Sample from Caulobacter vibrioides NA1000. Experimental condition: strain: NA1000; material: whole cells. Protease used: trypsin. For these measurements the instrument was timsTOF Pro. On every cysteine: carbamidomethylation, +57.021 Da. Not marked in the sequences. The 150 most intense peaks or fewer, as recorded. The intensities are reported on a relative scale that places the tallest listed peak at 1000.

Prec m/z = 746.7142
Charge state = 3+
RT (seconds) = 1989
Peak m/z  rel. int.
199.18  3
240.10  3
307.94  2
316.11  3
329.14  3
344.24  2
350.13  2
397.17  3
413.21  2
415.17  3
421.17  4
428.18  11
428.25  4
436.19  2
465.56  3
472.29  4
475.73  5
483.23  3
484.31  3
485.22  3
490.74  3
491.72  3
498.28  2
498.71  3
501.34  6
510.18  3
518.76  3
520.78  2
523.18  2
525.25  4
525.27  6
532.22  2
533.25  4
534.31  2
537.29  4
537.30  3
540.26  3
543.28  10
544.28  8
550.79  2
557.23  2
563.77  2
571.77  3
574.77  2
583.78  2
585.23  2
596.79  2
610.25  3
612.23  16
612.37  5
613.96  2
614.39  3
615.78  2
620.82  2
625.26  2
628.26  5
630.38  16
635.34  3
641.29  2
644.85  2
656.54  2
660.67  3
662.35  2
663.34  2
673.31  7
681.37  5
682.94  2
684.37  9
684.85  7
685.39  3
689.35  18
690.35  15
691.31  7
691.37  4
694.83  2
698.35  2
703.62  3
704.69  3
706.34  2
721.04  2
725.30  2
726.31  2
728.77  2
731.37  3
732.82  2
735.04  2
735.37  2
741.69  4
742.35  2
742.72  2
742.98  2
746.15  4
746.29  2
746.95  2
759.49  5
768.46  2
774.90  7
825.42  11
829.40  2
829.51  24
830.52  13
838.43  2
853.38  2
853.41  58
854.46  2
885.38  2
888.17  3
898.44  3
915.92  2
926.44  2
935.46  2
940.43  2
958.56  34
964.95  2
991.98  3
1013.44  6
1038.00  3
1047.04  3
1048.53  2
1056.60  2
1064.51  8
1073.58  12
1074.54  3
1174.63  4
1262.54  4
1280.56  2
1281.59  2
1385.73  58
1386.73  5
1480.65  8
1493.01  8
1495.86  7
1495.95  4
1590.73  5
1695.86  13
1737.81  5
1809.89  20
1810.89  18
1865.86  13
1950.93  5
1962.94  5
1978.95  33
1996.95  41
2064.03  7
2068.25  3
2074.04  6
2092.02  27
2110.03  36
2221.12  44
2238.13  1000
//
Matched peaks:
ion	m/z
int DEA	316.11
int PNTD	428.18
b4	428.25
b8²⁺	475.73
y4-NH3	484.31
y4	501.34
b5-H2O	525.27
y9²⁺	537.29
b5	543.28
b10-NH3²⁺	574.77
y5-H2O	612.37
int PNTDEA	628.26
y5	630.38
y11²⁺	644.85
b6-NH3	673.31
y12-H2O²⁺	684.37
y12-NH3²⁺	684.85
y13²⁺	774.90
a7	825.42
y7	829.51
y7 M+1	830.52
b7	853.41
y8	958.56
b18-NH3²⁺	1038.00
b9	1064.51
y9	1073.58
y10	1174.63
y12	1385.73
y12 M+1	1386.73
b13	1480.65
b14-H2O	1590.73
y14	1695.86
b15	1737.81
b16	1865.86
a17	1950.93
b17	1978.95
y17	1996.95
a18	2064.03
b18	2092.02
y18	2110.03
precursor	2238.13
Assignment: KLGEDFYPNTDEAKEQLIK, very strong
PTMs: none; Molecular formula: C100H156N24O34; Explained intensity: 78%; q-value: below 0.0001; Precursor neutral mass: 2237.121 Da